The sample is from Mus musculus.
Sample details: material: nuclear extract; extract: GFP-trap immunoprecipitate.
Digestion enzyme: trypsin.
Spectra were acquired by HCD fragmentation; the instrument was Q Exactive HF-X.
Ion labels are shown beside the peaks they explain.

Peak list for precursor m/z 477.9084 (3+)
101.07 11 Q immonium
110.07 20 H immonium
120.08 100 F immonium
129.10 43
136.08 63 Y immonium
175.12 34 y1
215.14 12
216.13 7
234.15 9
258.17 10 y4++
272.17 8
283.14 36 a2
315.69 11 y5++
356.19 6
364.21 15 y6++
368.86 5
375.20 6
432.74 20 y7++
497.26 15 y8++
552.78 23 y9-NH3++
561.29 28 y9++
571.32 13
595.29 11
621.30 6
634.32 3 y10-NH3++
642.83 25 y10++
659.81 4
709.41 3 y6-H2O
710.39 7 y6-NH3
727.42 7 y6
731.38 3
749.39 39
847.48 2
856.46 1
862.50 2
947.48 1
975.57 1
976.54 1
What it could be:
- FYQEHPDLARR - 0.99
Molecular formula: C64H94N20O18 | Precursor mass error: -1.5 ppm | Matched intensity: 71% | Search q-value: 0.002 | Observed mass: 1430.703 Da